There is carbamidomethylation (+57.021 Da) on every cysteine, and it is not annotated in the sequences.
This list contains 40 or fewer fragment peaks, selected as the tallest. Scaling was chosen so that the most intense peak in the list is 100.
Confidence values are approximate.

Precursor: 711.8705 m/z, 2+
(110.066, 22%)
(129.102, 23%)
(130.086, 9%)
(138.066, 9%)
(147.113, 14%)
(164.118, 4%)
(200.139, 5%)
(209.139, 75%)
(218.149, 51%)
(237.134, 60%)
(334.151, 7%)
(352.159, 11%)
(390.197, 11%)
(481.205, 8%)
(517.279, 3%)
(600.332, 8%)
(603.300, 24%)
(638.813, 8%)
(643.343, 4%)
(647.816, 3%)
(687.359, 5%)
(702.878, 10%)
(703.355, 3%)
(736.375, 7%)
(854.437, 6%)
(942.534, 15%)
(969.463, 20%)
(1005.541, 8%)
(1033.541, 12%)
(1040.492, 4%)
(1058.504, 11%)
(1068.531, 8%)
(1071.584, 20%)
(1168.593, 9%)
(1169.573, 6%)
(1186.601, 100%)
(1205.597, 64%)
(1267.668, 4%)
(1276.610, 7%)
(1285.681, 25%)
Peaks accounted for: 147.113 [y1 +K], 218.149 [y2 +A], 390.197 [y4 +GD], 600.332 [y6 +PI], 687.359 [y7 +S], 942.534 [y9 +VR], 1071.584 [y10 +E], 1186.601 [y11 +D], 1285.681 [y12 +V], 643.343 [y12(2+)], 237.134 [b2 +HV], 352.159 [b3 +D], 481.205 [b4 +E], 736.375 [b6 +VR], 1033.541 [b9 +SPI], 517.279 [b9(2+)], 1205.597 [b11 +GD], 603.300 [b11(2+)], 1276.610 [b12 +A], 638.813 [b12(2+)], 129.102 [y1-H2O], 130.086 [y1-NH3], 200.139 [y2-H2O], 1168.593 [y11-H2O], 1169.573 [y11-NH3], 1267.668 [y12-H2O], 334.151 [b3-H2O], 209.139 [a2], 1005.541 [a9], 702.878 [precursor-H2O(2+)], 703.355 [precursor-NH3(2+)]
Peptide call: HVDEVRSPIGDAK, very high
Mods: none
Monoisotopic mass: 1421.7263 Da
Intensity explained: 87%
Backbone bonds with an ion: 9 of 12
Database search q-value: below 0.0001
From protein: Probable Xaa-Pro aminopeptidase P (SMACR_08089, A0A8S8ZKU6)
Position in protein: 372-384
Observed mass: 1421.726 Da
Residues whose order the peaks leave open: V5-R6, P8-I9, G10-D11

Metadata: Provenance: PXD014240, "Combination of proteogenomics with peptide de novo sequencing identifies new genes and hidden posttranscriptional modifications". Organism: Sordaria macrospora. Conditions of this sample: strain: R19027 (wild type); genotype: wild type; genome: PRJNA391581; material: mycelium; time: 7 days; medium: BMM liquid medium; method: trypsin digestion, pH 8. Proteolytic enzyme: trypsin.